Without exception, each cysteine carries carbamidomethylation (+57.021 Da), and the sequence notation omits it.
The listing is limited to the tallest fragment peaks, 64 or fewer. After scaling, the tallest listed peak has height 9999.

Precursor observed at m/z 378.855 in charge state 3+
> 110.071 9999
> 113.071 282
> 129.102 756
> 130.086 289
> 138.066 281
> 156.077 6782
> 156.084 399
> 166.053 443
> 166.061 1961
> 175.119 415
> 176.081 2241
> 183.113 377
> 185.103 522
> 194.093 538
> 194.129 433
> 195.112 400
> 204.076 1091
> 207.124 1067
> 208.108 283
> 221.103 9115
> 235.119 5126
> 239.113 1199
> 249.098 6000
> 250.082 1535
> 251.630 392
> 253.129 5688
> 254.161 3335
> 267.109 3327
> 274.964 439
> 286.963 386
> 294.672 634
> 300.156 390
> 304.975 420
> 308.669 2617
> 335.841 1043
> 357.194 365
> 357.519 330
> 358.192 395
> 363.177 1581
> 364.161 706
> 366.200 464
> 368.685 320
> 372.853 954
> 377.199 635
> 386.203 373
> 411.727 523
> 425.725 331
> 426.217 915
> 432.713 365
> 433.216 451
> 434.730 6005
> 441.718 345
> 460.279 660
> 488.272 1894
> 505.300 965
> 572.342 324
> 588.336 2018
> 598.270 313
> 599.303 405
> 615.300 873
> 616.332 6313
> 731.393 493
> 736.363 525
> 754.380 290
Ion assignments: 156.077: y1 +H | 253.129: y2 +P | 615.300: y5 +PHQ | 386.203: y6^2+ +R | 434.730: y7^2+ +P | 335.841: y8^3+ +H | 267.109: b2 +EH | 364.161: b3 +P | 754.380: b6 +RPH | 441.718: b7^2+ +Q | 138.066: y1-H2O | 235.119: y2-H2O | 363.177: y3-H2O | 598.270: y5-NH3 | 426.217: y7-NH3^2+ | 249.098: b2-H2O | 251.630: b4-H2O^2+ | 599.303: b5-H2O | 300.156: b5-H2O^2+ | 736.363: b6-H2O | 368.685: b6-H2O^2+ | 432.713: b7-H2O^2+ | 239.113: a2 | 372.853: parent-H2O^3+ | 254.161: int. PR | 488.272: int. HPRP | 616.332: int. PRPHQ | 110.071: H immonium
Peptide call: EHPRPHQPH
ID confidence: firm
Elemental formula: C49H71N19O13 | Monoisotopic mass: 1133.5479 Da | Intensity explained: 66% | Backbone bonds with an ion: 7 of 8 | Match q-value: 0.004 | Neutral mass: 1133.543 Da | Termini: one end was not made by the enzyme | Order taken from the database: P5-H6

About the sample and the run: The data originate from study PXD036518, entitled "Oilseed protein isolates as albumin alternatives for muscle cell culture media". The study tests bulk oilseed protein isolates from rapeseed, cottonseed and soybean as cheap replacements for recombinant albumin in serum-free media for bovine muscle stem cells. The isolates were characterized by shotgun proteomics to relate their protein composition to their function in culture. Sample details: organism: Glycine max; material: soybean protein isolate; extract: alkaline extraction, acid precipitation, soluble at pH 7.2, ultrafiltration 3 kDa. The enzyme used for digestion was trypsin. Mass spectrometer Orbitrap Exploris 480, fragmentation HCD.